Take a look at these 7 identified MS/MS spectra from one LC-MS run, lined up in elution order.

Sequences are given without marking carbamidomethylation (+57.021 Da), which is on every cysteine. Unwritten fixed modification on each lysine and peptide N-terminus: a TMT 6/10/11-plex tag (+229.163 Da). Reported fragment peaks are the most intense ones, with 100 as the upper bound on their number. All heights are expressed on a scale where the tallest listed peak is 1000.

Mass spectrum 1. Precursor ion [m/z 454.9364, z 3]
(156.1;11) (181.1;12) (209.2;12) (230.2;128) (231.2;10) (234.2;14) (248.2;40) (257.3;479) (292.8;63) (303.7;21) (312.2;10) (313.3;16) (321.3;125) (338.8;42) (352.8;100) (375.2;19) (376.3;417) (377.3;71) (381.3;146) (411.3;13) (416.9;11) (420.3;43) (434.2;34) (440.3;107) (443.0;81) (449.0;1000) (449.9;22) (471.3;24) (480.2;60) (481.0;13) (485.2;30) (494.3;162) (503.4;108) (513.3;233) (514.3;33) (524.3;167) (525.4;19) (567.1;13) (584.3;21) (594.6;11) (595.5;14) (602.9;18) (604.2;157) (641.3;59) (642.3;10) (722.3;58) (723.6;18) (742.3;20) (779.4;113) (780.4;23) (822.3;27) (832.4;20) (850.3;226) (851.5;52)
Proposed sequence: FFPTGAHK - almost certain, 99%
Assignments: 376.3 (y1+); 513.3 (y2+); 257.3 (y2++); 584.3 (y3+); 292.8 (y3++); 641.3 (y4+); 321.3 (y4++); 420.3 (y6++); 524.3 (b2+); 722.3 (b4+); 779.4 (b5+); 850.3 (b6+); 352.8 (b4-H2O++); 381.3 (b5-H2O++); 449.0 (prec-H2O+++); 514.3 (y2+ isotope); 525.4 (b2+ isotope); 642.3 (y4+ isotope); 780.4 (b5+ isotope); 851.5 (b6+ isotope)

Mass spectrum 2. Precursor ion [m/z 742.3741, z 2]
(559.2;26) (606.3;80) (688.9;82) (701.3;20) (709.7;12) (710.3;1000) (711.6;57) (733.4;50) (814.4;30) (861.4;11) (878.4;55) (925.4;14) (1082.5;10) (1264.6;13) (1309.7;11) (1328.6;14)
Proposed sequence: SLEGM(ox)DQFGVR - highly likely, 90%
Assignments: 606.3 (y5+); 925.4 (y8+); 559.2 (b3+); 878.4 (b6+); 733.4 (prec-H2O++)

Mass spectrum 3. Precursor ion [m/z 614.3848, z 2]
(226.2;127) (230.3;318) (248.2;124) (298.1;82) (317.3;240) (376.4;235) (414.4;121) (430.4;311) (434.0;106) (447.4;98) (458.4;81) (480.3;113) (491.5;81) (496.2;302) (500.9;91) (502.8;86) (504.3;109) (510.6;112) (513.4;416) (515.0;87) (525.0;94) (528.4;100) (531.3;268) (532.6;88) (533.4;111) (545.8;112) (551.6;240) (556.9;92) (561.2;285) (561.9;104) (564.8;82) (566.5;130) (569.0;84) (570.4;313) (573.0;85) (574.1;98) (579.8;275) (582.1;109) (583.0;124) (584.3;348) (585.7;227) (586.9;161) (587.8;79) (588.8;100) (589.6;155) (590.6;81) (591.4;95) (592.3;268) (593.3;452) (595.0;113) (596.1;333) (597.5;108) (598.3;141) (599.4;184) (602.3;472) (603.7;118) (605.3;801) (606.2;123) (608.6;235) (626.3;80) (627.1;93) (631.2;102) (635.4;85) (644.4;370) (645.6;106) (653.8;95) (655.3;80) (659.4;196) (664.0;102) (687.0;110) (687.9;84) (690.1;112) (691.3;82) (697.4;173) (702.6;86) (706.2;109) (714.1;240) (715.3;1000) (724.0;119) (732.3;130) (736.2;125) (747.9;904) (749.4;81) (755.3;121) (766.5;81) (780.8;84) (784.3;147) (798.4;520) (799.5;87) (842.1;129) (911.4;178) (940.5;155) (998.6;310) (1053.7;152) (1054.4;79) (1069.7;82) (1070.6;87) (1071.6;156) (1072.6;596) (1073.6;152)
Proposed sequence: SLTLAPQIR - almost certain, 99%
Assignments: 513.4 (y4+); 584.3 (y5+); 697.4 (y6+); 798.4 (y7+); 911.4 (y8+); 317.3 (b1+); 430.4 (b2+); 531.3 (b3+); 644.4 (b4+); 715.3 (b5+); 940.5 (b7+); 1053.7 (b8+); 626.3 (b4-H2O+); 605.3 (prec-H2O++); 645.6 (b4+ isotope); 799.5 (y7+ isotope)

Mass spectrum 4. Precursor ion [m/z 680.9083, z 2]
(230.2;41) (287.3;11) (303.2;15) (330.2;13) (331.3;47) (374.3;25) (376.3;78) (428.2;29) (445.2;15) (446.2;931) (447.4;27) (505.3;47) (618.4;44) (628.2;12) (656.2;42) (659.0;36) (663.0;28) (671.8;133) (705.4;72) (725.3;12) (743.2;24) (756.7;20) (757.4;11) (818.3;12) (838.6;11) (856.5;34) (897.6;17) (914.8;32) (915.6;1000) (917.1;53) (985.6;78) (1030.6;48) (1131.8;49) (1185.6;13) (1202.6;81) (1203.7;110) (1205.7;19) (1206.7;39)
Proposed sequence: TDPLSLEK - almost certain, 99%
Assignments: 376.3 (y1+); 505.3 (y2+); 618.4 (y3+); 705.4 (y4+); 915.6 (y6+); 1030.6 (y7+); 331.3 (b1+); 446.2 (b2+); 656.2 (b4+); 856.5 (b6+); 985.6 (b7+); 897.6 (y6-H2O+); 428.2 (b2-H2O+); 303.2 (a1+); 671.8 (prec-H2O++); 447.4 (b2+ isotope)

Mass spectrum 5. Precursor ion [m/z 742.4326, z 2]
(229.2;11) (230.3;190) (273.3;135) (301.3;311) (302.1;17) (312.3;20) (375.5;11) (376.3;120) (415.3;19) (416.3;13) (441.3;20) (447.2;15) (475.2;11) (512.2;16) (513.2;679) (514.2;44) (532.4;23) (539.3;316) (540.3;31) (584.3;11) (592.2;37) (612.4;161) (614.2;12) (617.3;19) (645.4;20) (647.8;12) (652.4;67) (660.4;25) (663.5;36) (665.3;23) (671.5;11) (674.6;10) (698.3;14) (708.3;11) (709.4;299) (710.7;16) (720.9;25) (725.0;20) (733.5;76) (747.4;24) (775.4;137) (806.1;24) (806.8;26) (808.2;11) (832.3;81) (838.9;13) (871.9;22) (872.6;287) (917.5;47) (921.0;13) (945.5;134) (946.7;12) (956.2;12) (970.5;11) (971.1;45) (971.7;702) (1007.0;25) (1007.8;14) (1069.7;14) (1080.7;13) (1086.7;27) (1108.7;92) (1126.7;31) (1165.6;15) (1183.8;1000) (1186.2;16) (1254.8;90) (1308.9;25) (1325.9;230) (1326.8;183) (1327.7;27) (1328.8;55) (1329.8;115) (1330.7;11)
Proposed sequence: APDVYGIYK - almost certain, 99%
Assignments: 376.3 (y1+); 539.3 (y2+); 652.4 (y3+); 709.4 (y4+); 872.6 (y5+); 971.7 (y6+); 1086.7 (y7+); 1183.8 (y8+); 592.2 (y8++); 301.3 (b1+); 513.2 (b3+); 612.4 (b4+); 775.4 (b5+); 832.3 (b6+); 945.5 (b7+); 1108.7 (b8+); 273.3 (a1+); 747.4 (a5+); 917.5 (a7+); 733.5 (prec-H2O++); 514.2 (b3+ isotope); 540.3 (y2+ isotope); 946.7 (b7+ isotope)

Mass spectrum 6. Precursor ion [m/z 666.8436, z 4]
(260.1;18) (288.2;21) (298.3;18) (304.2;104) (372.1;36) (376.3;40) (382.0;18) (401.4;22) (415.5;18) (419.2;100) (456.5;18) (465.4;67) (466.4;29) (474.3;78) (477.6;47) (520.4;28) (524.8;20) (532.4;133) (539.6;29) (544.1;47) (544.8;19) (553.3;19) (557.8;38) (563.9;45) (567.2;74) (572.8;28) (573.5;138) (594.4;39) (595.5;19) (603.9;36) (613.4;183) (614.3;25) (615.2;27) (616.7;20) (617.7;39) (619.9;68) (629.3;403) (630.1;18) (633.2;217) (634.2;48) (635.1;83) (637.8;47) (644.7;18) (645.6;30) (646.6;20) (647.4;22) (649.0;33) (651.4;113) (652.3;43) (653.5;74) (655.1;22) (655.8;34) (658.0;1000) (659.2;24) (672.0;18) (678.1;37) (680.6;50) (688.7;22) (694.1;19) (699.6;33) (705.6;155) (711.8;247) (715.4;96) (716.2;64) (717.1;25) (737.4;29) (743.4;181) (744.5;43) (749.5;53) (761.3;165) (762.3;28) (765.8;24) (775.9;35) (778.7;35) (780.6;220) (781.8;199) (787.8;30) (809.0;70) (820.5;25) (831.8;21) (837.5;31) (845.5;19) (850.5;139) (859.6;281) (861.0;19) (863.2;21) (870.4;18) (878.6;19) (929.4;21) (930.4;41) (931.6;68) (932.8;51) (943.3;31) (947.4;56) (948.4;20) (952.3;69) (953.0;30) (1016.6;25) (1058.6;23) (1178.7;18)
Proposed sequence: LEGSVDKDGAEGTWQTLDER - almost certain, 99%
Assignments: 304.2 (y2+); 419.2 (y3+); 532.4 (y4+); 633.2 (y5+); 761.3 (y6+); 947.4 (y7+); 715.4 (b5+); 780.6 (b11++); 809.0 (b12++); 859.6 (b13++); 743.4 (y6-H2O+); 850.5 (b13-H2O++); 634.2 (y5+ isotope); 744.5 (y6-H2O+ isotope); 762.3 (y6+ isotope); 948.4 (y7+ isotope)

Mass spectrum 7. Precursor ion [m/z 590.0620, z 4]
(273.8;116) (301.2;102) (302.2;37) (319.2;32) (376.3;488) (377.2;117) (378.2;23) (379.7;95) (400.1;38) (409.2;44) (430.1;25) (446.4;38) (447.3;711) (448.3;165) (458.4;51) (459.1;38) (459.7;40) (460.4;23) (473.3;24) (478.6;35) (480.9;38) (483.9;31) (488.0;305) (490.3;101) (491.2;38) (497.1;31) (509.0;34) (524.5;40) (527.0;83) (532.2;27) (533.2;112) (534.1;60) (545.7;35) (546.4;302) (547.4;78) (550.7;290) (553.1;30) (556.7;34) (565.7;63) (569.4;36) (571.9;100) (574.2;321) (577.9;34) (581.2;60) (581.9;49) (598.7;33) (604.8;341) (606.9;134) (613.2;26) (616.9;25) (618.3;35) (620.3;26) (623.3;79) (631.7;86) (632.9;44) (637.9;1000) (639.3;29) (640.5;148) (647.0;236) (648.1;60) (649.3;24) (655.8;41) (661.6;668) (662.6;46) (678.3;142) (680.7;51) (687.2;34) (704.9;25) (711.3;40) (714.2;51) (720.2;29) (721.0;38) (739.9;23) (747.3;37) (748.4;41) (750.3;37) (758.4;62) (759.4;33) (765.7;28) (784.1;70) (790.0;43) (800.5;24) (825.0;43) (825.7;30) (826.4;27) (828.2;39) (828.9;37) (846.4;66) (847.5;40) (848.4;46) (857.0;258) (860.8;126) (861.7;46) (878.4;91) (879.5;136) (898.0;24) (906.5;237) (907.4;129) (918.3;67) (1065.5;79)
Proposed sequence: GLATDACM(ox)PYTSAAGVVAK - almost certain, 99%
Assignments: 376.3 (y1+); 447.3 (y2+); 546.4 (y3+); 273.8 (y3++); 647.0 (y11++); 758.4 (b6+); 379.7 (b6++); 1065.5 (b8+); 533.2 (b8++); 857.0 (b15++); 906.5 (b16++); 377.2 (y1+ isotope); 448.3 (y2+ isotope); 547.4 (y3+ isotope); 759.4 (b6+ isotope)

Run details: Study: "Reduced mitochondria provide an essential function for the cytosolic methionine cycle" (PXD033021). The sample originates from Paratrimastix pyriformis. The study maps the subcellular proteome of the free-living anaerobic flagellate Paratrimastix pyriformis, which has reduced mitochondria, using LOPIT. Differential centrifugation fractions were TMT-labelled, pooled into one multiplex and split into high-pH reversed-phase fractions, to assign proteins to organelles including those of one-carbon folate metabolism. Sample details: material: cells; tmt channels: differential centrifugation subcellular fractions (LOPIT). The sample was digested using trypsin. For these measurements the instrument was Orbitrap Fusion and fragmentation was done by CID. MS2 resolution: low (0.5 m/z tolerance).